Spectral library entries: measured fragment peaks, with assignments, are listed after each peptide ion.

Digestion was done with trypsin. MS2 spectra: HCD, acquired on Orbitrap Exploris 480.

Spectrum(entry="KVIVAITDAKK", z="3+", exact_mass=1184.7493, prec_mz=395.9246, mass_to_charge=np.array([102.05, 129.10, 130.09, 147.11, 155.12, 173.13, 185.16, 200.14, 201.12, 213.16, 213.64, 240.66, 254.66, 257.16, 258.14, 263.17, 275.17, 281.66, 341.26, 346.24, 355.20, 385.21, 390.20, 440.32, 454.27, 461.27, 483.37, 494.33, 503.28, 511.36, 562.32, 583.31, 592.31, 614.31, 624.45, 632.32, 675.40, 682.37, 746.44, 845.51]), i=np.array([21, 100, 10, 22, 12, 28, 14, 14, 10, 10, 22, 27, 13, 16, 29, 96, 29, 18, 10, 21, 10, 10, 25, 21, 18, 31, 13, 13, 31, 61, 93, 11, 19, 20, 12, 40, 16, 10, 15, 9]), label=["", "y1-H2O", "y1-NH3", "y1", "", "", "", "", "", "", "", "", "", "", "", "", "", "y5^2+", "b3", "y3", "", "", "", "b4", "", "y4", "a5", "b5-NH3", "", "b5", "y5", "", "", "", "b6", "", "y6", "", "y7", "y8"])
Estimated probability: 0.99

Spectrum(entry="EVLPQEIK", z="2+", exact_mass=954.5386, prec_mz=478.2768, mass_to_charge=np.array([102.05, 120.08, 128.11, 129.10, 130.09, 136.08, 143.12, 147.11, 171.11, 173.13, 175.12, 183.11, 185.16, 201.12, 211.11, 213.16, 226.12, 229.12, 244.09, 244.17, 260.20, 307.68, 355.16, 389.24, 468.25, 499.30, 500.78, 503.29, 517.30, 600.35, 614.35, 631.35, 643.39, 653.31, 683.34, 727.43, 744.44, 754.38, 855.42, 857.53]), i=np.array([8, 13, 10, 23, 8, 29, 8, 18, 9, 24, 10, 20, 13, 62, 9, 8, 9, 29, 15, 28, 7, 48, 21, 8, 16, 17, 7, 7, 8, 31, 100, 9, 7, 10, 7, 28, 19, 20, 15, 10]), label=["a1", "", "", "y1-H2O", "y1-NH3", "", "", "y1", "", "", "", "", "internal VL-CO", "a2", "b2-H2O", "internal VL", "internal PQ", "b2", "", "", "y2", "y5^2+", "internal PQE", "y3", "internal LPQE", "", "", "", "y4", "", "y5", "", "", "", "", "y6", "", "", "", ""])
Estimated probability: 0.99